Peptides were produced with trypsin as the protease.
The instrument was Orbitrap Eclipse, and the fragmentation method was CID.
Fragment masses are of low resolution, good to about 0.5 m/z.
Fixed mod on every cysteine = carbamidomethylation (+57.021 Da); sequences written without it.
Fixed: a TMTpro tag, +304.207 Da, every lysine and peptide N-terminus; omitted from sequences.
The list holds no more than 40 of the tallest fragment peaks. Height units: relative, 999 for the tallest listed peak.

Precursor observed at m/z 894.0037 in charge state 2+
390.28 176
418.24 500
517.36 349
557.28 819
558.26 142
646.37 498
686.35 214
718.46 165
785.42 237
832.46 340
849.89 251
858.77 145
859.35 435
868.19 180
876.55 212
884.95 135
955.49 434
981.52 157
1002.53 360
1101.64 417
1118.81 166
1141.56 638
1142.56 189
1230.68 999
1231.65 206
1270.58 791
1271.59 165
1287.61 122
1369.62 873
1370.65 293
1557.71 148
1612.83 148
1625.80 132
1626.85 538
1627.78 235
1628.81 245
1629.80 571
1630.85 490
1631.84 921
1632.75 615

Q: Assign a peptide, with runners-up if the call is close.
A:
* LVEWGLVEGPVER, confident, 99%

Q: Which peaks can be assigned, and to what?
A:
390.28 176 a1
418.24 500 b1
517.36 349 b2
557.28 819 y5
558.26 142 y5 isotope
646.37 498 b3
686.35 214 y6
718.46 165 none
785.42 237 y7
832.46 340 b4
849.89 251 none
858.77 145 none
859.35 435 none
868.19 180 none
876.55 212 none
884.95 135 precursor-H2O^2+
955.49 434 y9
981.52 157 none
1002.53 360 b6
1101.64 417 b7
1118.81 166 none
1141.56 638 y10
1142.56 189 y10 isotope
1230.68 999 b8
1231.65 206 b8 isotope
1270.58 791 y11
1271.59 165 y11 isotope
1287.61 122 b9
1369.62 873 y12
1370.65 293 y12 isotope
1557.71 148 none
1612.83 148 b12
1625.80 132 none
1626.85 538 none
1627.78 235 none
1628.81 245 none
1629.80 571 none
1630.85 490 none
1631.84 921 none
1632.75 615 none

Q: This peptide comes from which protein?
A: Xaa-Pro aminopeptidase (KY5_3975, A0A291QC02), residues 370 to 382.

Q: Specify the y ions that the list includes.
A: y5, y6, y7, y9, y10, y11 and y12.

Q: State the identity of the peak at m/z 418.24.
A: m/z 418.24 is identified as b1, representing the first residue (L), charge 1+.

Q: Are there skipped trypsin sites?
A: The peptide contains none.